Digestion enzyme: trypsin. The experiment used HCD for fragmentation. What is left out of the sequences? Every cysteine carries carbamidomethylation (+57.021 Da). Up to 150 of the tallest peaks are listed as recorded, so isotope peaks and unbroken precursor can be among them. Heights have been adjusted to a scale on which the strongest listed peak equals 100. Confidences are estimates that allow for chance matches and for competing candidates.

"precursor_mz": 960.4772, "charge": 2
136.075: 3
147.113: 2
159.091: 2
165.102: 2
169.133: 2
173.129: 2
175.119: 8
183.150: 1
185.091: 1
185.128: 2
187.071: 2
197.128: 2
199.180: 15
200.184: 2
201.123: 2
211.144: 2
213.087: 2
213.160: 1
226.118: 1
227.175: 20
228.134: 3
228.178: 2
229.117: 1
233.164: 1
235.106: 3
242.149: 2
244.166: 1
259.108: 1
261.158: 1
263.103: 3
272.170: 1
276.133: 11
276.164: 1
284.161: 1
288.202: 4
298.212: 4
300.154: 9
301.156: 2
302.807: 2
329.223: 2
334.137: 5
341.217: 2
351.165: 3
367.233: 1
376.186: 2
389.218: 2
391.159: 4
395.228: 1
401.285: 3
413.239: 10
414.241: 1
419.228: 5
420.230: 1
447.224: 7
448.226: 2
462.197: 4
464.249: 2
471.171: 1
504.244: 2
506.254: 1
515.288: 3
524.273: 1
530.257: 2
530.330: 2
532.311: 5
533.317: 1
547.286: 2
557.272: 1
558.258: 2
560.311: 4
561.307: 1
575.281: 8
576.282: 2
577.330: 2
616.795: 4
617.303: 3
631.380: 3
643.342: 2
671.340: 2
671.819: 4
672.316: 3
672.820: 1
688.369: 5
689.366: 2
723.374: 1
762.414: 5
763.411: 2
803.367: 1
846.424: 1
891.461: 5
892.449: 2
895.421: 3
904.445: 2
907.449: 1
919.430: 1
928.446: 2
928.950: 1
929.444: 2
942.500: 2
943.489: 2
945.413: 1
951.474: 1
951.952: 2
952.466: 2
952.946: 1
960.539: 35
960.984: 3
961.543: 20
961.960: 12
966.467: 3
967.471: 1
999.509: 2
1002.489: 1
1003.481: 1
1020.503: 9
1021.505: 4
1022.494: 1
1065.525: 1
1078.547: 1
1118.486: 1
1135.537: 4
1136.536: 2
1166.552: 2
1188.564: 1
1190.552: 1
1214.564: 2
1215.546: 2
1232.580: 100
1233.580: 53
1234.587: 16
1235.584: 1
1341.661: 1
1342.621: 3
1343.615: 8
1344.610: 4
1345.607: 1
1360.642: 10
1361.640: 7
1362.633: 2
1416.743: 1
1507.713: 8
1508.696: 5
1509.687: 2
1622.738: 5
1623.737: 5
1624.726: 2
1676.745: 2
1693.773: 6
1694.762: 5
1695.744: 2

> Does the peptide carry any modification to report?
Negative.

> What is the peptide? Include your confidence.
1) ILADFQPDEEMTEILR | 99%

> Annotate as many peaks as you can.
y10 (1232.580), y10+i (1233.580), b2 (227.175), y10+2i (1234.587), a2 (199.180), internal-FQ (276.133), b4 (413.239), y11 (1360.642), y8 (1020.503), internal-LAD (300.154), y1 (175.119), y11-NH3 (1343.615), y12 (1507.713), internal-LADF (447.224), y11+i (1361.640), y14 (1693.773), y13 (1622.738), y6 (762.414), a5 (532.311), internal-ADF (334.137), y7 (891.461), y14+i (1694.762), b6 (688.369), y13+i (1623.737), y9 (1135.537), y8+i (1021.505), y11-NH3+i (1344.610), y10^2 (616.795), internal-ADFQ (462.197), b5 (560.311), internal-DFQ (391.159), b3 (298.212), y2 (288.202), y11-H2O^2 (671.819), internal-DF-CO (235.106), y3 (401.285), y5 (631.380), internal-DF (263.103), y15-NH3^2 (895.421), y11-H2O^2+i (672.316), y11-H2O (1342.621), b2+i (228.178), y6+i (763.411), y11+2i (1362.633), internal-LA (185.128), y4 (530.330), y9+i (1136.536), b6-NH3 (671.340), prec-NH3^2 (951.952), y10-NH3 (1215.546), y10-H2O (1214.564), internal-PD (213.087), internal-LADF+i (448.226), b6+i (689.366), y14-NH3 (1676.745), a2+i (200.184), internal-AD (187.071), internal-LAD+i (301.156), a5+i (533.317), y11-NH3+2i (1345.607), internal-QP (226.118), y11-H2O^2+2i (672.820), y10+3i (1235.584), y8-NH3 (1003.481), b4+i (414.241), prec-H2O^2 (951.474), y8-H2O (1002.489), b4-H2O (395.228), y13-NH3^2 (803.367), y9-NH3 (1118.486), internal-PD-CO (185.091), internal-PDEE (471.171)

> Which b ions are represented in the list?
b2, b3, b4, b5 and b6.

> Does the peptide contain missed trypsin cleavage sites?
No missed sites.

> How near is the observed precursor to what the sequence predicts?
m/z calculated: 960.4746. Resulting error: +2.7 ppm.

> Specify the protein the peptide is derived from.
Breast cancer anti-estrogen resistance protein 3 homolog (Bcar3, Q9QZK2), residues 759 to 774.